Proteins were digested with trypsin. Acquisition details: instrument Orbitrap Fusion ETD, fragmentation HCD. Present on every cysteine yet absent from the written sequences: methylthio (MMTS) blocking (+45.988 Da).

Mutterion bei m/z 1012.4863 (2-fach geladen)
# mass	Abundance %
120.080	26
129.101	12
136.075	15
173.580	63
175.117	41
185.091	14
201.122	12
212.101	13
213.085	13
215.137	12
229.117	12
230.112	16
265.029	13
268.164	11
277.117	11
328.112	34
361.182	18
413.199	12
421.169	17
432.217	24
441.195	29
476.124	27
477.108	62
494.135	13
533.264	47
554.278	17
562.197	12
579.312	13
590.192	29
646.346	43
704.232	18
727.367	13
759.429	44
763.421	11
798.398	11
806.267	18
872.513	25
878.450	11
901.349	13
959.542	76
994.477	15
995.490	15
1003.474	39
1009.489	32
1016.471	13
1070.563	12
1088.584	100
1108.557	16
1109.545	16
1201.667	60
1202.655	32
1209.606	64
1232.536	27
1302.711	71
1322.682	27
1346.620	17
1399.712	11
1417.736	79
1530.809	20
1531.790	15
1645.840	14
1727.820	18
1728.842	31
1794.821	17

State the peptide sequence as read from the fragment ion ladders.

Precursor m/z = 1012.4863, charge = 2+, neutral mass = 2022.958 Da.

y series (read from the C-terminus; start 19.018, water plus a proton):
y1 175.117: +156.099 = R
y? 361.182: +186.065 = a gap that may be W, or A + D, or E + G (this step gives no order)
y? 432.217: +71.035 = A
y? 533.264: +101.047 = T
y? 646.346: +113.082 = L/I
y? 759.429: +113.083 = L/I
y? 872.513: +113.084 = L/I
y? 959.542: +87.029 = S
y? 1088.584: +129.042 = E
y? 1201.667: +113.083 = L/I
y? 1302.711: +101.044 = T
y? 1417.736: +115.025 = D
y? 1530.809: +113.073 = L/I
y? 1645.840: +115.031 = D
y? 1794.821: +148.981 = C(+45.99)
Subtract the last y ion from the whole peptide (MH+): 229.14 = a gap that may be K + T (this step gives no order)

b-ion ladder, read starting at the N-terminus, from a single proton (1.007):
b2 230.112: +229.105 = a gap that may be Q + T (this step gives no order)
b4 494.135: +264.023 = a gap that may be C(+45.99) + D (this step gives no order)

From these steps alone: [229.105]CDLDTLESLLLTA[186.065]R. I and L are not distinguished.

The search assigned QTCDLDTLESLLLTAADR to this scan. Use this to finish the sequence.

- QT: calculated 229.106, observed 229.105
- AD: calculated 186.064, observed 186.065
The whole peptide comes to 2022.960 Da, against 2022.958 measured.

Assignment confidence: 99%
Ions assigned: 175.117 (y1 +R), 361.182 (y3 +AD), 432.217 (y4 +A), 533.264 (y5 +T), 646.346 (y6 +L), 759.429 (y7 +L), 872.513 (y8 +L), 959.542 (y9 +S), 1088.584 (y10 +E), 1201.667 (y11 +L), 1302.711 (y12 +T), 1417.736 (y13 +D), 1530.809 (y14 +L), 1645.840 (y15 +D), 1794.821 (y16 +C), 230.112 (b2 +QT), 494.135 (b4 +CD), 1070.563 (y10-H2O), 1399.712 (y13-H2O), 212.101 (b2-H2O), 213.085 (b2-NH3), 476.124 (b4-H2O), 477.108 (b4-NH3), 590.192 (b5-NH3), 704.232 (b6-H2O), 806.267 (b7-NH3), 1003.474 (parent-H2O++), 201.122 (internal SL), 215.137 (internal TL), 229.117 (internal DL), 265.029 (internal CD)